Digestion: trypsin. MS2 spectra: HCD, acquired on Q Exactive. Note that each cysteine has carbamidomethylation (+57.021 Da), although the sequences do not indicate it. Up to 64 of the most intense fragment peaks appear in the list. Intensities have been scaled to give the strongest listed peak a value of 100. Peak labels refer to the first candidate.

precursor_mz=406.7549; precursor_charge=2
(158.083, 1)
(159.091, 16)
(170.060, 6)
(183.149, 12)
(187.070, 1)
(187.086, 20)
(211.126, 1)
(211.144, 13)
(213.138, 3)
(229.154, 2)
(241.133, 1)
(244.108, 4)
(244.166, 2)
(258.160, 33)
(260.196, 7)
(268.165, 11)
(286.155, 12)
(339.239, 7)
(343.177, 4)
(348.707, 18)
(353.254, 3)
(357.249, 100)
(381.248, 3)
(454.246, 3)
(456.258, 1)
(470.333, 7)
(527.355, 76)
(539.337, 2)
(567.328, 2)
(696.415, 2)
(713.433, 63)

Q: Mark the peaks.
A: 260.196 is y2; 357.249 is y3; 470.333 is y4; 527.355 is y5; 713.433 is y6; 286.155 is b2; 343.177 is b3; 456.258 is b4; 339.239 is y3-18; 348.707 is y6-17^2; 258.160 is a2; 183.149 is internal LP-28; 211.144 is internal LP; 244.108 is internal WG; 268.165 is internal GLP; 381.248 is internal GLPL; 454.246 is internal WGLP; 159.091 is imm W

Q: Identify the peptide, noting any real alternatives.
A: {"VWGLPLK": "almost certain"}

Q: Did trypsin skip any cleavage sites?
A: The peptide contains none.